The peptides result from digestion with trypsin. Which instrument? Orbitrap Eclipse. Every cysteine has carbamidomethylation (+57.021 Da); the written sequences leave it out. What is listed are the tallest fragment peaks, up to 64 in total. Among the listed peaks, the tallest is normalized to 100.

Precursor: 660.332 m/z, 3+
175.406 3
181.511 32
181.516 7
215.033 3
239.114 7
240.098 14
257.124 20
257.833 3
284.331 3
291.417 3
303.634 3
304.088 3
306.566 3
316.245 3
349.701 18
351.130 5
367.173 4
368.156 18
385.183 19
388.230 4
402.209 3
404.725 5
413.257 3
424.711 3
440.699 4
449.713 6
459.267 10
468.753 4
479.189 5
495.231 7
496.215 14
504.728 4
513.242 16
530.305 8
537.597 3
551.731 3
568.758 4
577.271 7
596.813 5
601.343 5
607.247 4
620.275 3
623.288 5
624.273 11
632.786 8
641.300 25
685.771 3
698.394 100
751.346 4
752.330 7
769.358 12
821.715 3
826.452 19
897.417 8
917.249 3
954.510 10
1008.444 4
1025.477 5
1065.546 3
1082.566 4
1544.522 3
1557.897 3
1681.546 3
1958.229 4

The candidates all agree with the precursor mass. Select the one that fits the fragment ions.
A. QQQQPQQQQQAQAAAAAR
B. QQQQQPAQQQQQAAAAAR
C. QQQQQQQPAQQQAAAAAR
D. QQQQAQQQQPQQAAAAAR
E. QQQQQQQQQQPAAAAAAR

Which one? E, QQQQQQQQQQPAAAAAAR. Series b and y, matched ions: 6 for A, 7 for B, 10 for C, 6 for D and 16 for E.

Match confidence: 99%
What each peak is: y_4 = 388.230; y_5 = 459.267; y_6 = 530.305; y_7 = 601.343; y_8 = 698.394; y_8^2 = 349.701; y_9 = 826.452; y_10 = 954.510; y_11 = 1082.566; b_2 = 257.124; b_3 = 385.183; b_4 = 513.242; b_5 = 641.300; b_6 = 769.358; b_7 = 897.417; b_8 = 1025.477; y_11-17 = 1065.546; b_2-18 = 239.114; b_2-17 = 240.098; b_3-18 = 367.173; b_3-17 = 368.156; b_4-18 = 495.231; b_4-17 = 496.215; b_5-18 = 623.288; b_5-17 = 624.273; b_6-18 = 751.346; b_6-17 = 752.330; b_8-17 = 1008.444